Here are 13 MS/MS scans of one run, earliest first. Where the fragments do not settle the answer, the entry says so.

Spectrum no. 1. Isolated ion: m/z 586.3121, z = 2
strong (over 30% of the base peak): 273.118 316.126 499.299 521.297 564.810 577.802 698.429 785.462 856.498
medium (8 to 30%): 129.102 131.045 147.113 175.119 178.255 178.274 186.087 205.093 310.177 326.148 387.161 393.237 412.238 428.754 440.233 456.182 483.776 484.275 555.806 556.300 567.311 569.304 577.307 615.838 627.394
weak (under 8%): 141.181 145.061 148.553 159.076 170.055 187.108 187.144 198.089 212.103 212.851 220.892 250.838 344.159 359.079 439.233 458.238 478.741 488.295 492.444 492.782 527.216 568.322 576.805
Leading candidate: (carb)-SGQASAKPNLR
Confidence: 0.90
Annotation:
mz,ion
175.12,y1 +R
499.30,y4 +PNL
627.39,y5 +K
698.43,y6 +A
785.46,y7 +S
393.24,y7(2+)
856.50,y8 +A
428.75,y8(2+)
492.78,y9(2+) +Q
521.30,y10(2+) +G
131.05,b1 +(carb)-S
316.13,b3 +GQ
387.16,b4 +A
483.78,y9-H2O(2+)
484.28,y9-NH3(2+)
170.06,b2-H2O
456.18,b5-H2O
527.22,b6-H2O
577.31,p-H2O(2+)
577.80,p-NH3(2+)
159.08,internal AS
186.09,internal GQ
212.10,internal PN
344.16,internal GQAS

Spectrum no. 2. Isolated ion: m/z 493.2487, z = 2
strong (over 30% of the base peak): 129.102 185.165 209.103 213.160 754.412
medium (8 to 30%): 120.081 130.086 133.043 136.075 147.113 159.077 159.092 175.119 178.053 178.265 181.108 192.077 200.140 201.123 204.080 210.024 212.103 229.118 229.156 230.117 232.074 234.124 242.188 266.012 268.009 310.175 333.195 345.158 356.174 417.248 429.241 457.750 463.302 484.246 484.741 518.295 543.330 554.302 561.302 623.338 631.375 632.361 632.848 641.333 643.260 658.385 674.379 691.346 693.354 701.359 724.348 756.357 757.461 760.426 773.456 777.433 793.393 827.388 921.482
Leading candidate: none found

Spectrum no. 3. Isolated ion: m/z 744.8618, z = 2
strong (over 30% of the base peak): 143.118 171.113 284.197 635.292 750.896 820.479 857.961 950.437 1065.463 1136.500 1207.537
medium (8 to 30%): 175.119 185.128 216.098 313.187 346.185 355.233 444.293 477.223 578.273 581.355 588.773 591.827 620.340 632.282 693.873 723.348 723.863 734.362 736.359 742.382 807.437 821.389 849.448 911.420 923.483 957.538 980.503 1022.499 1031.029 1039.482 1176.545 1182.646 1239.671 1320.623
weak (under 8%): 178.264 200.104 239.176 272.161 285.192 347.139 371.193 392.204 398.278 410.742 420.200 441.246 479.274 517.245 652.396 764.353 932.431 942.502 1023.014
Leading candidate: unknown

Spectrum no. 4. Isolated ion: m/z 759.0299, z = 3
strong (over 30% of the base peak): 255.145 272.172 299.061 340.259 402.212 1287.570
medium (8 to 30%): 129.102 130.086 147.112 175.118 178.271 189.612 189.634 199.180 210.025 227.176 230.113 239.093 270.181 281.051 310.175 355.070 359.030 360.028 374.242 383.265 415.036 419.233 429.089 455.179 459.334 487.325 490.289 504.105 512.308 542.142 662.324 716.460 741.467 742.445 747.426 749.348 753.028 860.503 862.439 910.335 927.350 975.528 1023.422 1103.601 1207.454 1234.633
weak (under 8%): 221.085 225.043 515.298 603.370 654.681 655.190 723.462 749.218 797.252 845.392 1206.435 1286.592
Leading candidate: QSDC(cam)HGEIIMDQLEETKLK with an M+1 precursor
Confidence: 0.90
Annotation:
mz,ion
147.11,y1 +K
747.43,y6
860.50,y7 +L
1103.60,y9 +DQ
1234.63,y10 +M
927.35,b8
129.10,y1-H2O
130.09,y1-NH3
797.25,b7-NH3
910.34,b8-NH3
455.18,b8-H2O(2+)
1023.42,b9-NH3
753.03,p-NH3(3+)

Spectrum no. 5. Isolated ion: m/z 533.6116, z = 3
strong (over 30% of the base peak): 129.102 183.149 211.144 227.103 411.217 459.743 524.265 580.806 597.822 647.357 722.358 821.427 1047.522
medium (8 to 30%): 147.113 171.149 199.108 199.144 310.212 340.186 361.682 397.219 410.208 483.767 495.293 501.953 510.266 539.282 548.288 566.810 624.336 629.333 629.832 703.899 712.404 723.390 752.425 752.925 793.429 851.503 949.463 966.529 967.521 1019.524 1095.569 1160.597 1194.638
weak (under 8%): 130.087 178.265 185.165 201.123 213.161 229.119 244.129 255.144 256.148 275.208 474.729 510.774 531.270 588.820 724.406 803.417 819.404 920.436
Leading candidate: ETHLPSLPSLPMM(ox)K with an M+2 precursor
Confidence: 0.15
Lower-ranked matches: ETHLPSLPSLPM(ox)MK with an M+2 precursor (confidence 0.15)
Annotation for the leading candidate:
mz,ion
147.11,y1 +K
722.36,y6
361.68,y6(2+)
819.40,y7 +P
410.21,y7(2+)
1019.52,y9 +SL
510.27,y9(2+)
129.10,y1-H2O
130.09,y1-NH3

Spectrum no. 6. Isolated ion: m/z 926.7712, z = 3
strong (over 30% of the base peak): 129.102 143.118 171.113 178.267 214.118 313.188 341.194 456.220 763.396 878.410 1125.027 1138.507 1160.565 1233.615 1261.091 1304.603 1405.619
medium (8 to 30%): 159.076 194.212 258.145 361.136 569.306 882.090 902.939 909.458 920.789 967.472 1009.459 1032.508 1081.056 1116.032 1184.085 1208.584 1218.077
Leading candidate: VASSDASNIEASIKEEDNSYVIN(deam)GHK
Confidence: 0.90
Annotation:
mz,ion
341.19,y3 +GHK
456.22,y4 +N(deam)
569.31,y5 +I
1032.51,y9
1405.62,y12 +EED
902.94,y16(2+)
967.47,y17(2+) +E
1261.09,y23(2+)
1304.60,y24(2+) +S
171.11,b2 +VA
258.15,b3 +S
129.10,y1-H2O
1116.03,y20-NH3(2+)
1208.58,y22-H2O(2+)
143.12,a2
159.08,internal AS
361.14,internal ASSD

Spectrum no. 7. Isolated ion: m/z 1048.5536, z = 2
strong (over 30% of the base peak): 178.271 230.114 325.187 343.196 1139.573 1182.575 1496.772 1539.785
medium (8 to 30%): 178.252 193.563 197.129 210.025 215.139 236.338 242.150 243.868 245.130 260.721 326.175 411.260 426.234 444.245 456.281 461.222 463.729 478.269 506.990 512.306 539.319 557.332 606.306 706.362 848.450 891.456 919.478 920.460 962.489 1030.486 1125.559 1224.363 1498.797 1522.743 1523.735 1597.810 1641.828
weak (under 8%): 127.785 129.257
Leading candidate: ITQLTPFIGYAGGK(carb)TQTEK
Confidence: 0.85
Annotation:
mz,ion
606.31,y5
891.46,y8 +GGK(carb)
962.49,y9 +A
1125.56,y10 +Y
1182.58,y11 +G
1539.79,y14 +PFI
215.14,b2 +IT
343.20,b3 +Q
456.28,b4 +L
557.33,b5 +T
1522.74,y14-NH3
197.13,b2-H2O
325.19,b3-H2O
326.18,b3-NH3
539.32,b5-H2O
230.11,internal TQ
242.15,internal QL
245.13,internal PF
444.25,internal TQLT
1523.74,y14-NH3 isotope

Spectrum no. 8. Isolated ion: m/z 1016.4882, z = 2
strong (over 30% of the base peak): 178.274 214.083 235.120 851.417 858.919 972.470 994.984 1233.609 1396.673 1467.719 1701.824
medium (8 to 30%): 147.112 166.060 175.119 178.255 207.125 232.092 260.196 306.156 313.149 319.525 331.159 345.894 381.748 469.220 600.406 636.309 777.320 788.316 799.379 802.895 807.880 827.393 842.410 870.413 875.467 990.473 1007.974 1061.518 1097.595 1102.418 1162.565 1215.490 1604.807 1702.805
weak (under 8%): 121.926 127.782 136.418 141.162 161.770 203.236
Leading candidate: (carb)-STVPHAYATADC(cam)DLGAVLK
Confidence: 0.85
Annotation:
mz,ion
147.11,y1 +K
260.20,y2 +L
600.41,y6
875.47,y8 +C(cam)D
990.47,y9 +D
1061.52,y10 +A
1162.57,y11 +T
1233.61,y12 +A
1396.67,y13 +Y
1467.72,y14 +A
802.90,y15(2+) +H
1701.82,y16 +P
851.42,y16(2+)
232.09,b2 +(carb)-ST
331.16,b3 +V
636.31,b6 +PHA
799.38,b7 +Y
870.41,b8 +A
972.47,y9-H2O
842.41,y16-H2O(2+)
214.08,b2-H2O
313.15,b3-H2O
1007.97,p-NH3(2+)
207.13,internal PH-CO
235.12,internal PH
306.16,internal PHA
469.22,internal PHAY

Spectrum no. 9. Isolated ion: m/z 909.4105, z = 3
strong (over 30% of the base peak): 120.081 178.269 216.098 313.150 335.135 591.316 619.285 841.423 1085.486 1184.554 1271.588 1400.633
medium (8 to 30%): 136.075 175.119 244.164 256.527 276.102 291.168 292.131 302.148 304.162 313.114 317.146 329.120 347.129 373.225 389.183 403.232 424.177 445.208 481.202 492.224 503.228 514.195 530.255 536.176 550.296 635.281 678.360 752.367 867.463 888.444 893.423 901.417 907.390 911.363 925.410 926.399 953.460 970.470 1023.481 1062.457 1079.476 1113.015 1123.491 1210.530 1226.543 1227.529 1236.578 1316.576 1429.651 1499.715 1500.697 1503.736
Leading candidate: none found

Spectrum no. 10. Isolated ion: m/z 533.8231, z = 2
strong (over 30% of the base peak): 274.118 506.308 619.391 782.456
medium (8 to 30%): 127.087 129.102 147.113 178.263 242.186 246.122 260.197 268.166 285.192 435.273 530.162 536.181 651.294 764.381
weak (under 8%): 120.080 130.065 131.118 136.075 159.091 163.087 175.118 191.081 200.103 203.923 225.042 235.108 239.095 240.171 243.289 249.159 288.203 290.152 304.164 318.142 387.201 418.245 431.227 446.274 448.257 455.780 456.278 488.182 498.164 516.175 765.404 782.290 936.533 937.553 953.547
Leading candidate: LK(carb)YLAFLR
Confidence: 0.60
Lower-ranked matches: (carb)-LKYLAFLR (confidence 0.30)
Annotation for the leading candidate:
mz,ion
175.12,y1 +R
288.20,y2 +L
435.27,y3 +F
506.31,y4 +A
619.39,y5 +L
782.46,y6 +Y
953.55,y7 +K(carb)
285.19,b2 +LK(carb)
448.26,b3 +Y
418.25,y3-NH3
936.53,y7-NH3
268.17,b2-NH3
431.23,b3-NH3
120.08,imm. F
136.08,imm. Y

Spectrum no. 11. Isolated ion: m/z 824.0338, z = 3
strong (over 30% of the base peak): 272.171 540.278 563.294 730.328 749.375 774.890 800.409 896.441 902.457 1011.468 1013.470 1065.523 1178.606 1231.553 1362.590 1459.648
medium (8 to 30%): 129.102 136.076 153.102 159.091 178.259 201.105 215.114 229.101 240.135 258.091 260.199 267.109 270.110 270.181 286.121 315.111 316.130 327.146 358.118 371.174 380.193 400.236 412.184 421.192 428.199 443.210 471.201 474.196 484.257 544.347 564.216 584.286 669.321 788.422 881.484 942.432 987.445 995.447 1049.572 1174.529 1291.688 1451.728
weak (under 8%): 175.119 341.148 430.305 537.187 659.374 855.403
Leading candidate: no confident match

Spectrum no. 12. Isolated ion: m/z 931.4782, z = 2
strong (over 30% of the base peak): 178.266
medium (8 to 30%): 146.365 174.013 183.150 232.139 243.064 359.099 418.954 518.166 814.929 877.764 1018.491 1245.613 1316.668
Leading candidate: FSPLTANLMNLLAEN(deam)GR
Confidence: 0.80
Annotation:
mz,ion
232.14,y2 +GR
1018.49,y9
1245.61,y11 +NL
1316.67,y12 +A

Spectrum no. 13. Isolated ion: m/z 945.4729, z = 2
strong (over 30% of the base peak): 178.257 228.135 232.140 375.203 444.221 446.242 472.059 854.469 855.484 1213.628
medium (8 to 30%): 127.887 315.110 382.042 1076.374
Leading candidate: (carb)-AIFASGSPFDPVTLPDGR
Confidence: 0.40
Annotation:
mz,ion
232.14,y2 +GR
444.22,y4 +PD
854.47,y8
1213.63,y11 +PFD
228.14,b2 +(carb)-AI
375.20,b3 +F
446.24,b4 +A

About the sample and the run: The analysed material came from Mus musculus. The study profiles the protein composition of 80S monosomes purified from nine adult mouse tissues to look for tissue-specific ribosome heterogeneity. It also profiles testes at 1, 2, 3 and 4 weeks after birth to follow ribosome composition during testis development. Experimental condition: material: kidney; time: adult; extract: 80S ribosome (monosome) proteins. Protease: trypsin. Acquisition details: instrument Orbitrap Fusion Lumos, fragmentation HCD.